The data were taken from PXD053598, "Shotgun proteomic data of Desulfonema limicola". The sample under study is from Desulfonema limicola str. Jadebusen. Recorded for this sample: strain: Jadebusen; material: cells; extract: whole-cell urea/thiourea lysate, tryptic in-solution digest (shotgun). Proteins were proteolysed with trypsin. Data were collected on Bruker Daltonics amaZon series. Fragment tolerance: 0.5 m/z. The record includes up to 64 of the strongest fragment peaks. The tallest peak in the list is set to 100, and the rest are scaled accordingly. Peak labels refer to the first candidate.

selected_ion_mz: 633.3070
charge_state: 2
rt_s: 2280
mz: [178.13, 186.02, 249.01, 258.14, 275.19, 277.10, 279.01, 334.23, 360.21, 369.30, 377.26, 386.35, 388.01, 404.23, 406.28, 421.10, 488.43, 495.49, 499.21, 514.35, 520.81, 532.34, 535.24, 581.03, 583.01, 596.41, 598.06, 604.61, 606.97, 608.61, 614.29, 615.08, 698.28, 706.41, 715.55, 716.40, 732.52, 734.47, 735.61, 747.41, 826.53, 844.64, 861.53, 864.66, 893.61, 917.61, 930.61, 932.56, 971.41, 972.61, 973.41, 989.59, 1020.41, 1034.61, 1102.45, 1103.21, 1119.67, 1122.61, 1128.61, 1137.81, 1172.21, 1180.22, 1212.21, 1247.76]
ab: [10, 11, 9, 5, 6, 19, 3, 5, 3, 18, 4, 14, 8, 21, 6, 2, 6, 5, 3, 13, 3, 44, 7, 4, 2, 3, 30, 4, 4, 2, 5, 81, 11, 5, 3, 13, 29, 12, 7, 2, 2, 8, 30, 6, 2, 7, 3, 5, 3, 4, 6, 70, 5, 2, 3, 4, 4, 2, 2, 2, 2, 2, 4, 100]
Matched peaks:
275.19: y2
404.23: y3
532.34: y4
732.52: y6
861.53: y7
932.56: y8
989.59: y9
495.49: y9^2
277.10: b2
334.23: b3
734.47: b7
1119.67: b10
258.14: y2-17
386.35: y3-18
514.35: y4-18
614.29: y5-17
715.55: y6-17
971.41: y9-18
972.61: y9-17
716.40: b7-18
973.41: b9-18
1102.45: b10-17
249.01: a2
377.26: a4
706.41: a7
844.64: b8-18 or y7-17
735.61: b7 13C
Rank 1: FEGAETVQEQK, almost certain, 99%
Molecular formula: C54H84N14O21
Calculated monoisotopic mass: 1264.5935 Da
Share of listed intensity explained: 49%
Bond coverage: 8 of 10
Protein match: Methylmalonyl-CoA epimerase (mce, A0A975B602)
Location: 31-41
Measured neutral mass: 1264.599 Da